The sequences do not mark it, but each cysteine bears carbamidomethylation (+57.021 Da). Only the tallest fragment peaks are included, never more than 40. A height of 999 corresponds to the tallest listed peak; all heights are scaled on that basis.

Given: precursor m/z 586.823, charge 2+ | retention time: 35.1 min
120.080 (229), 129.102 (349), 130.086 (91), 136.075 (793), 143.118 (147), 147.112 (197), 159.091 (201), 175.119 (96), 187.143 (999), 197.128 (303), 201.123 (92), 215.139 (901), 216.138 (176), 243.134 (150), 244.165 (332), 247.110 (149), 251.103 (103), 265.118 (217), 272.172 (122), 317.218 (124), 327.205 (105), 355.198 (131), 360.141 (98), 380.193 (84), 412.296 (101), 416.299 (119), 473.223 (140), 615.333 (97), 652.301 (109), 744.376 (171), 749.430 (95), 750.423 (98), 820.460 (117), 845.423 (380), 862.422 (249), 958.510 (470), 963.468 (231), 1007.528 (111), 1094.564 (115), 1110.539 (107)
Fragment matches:
187.143  a2
215.139  b2
958.510  y8
845.423  y7
129.102  y1-H2O
244.165  y2
197.128  b2-H2O
147.112  y1
744.376  y6
473.223  int(LTEE)
355.198  y3-H2O
360.141  int(TEE)
615.333  y5
130.086  y1-NH3
Assignment: TLLTEEIEPK (near certain)
Modifications: none; Calculated monoisotopic mass: 1171.6336 Da; Protein match: Structural maintenance of chromosomes protein 2 (SMC2, P38989); Residues: 197-206; Protein's organism: Saccharomyces cerevisiae; Observed mass: 1171.631 Da; Residues the ladder does not order: T1-L2, E6-E8
Likely interfering peptide: EIEDYFTSDEDIRK, 3+, precursor 587.27. Ions: b2 243.134, y3 416.299, y7 862.422, y8 963.468, y9 1110.539

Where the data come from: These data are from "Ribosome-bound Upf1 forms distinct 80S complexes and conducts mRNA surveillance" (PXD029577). Material from Saccharomyces cerevisiae was analysed. The peptides result from digestion with trypsin.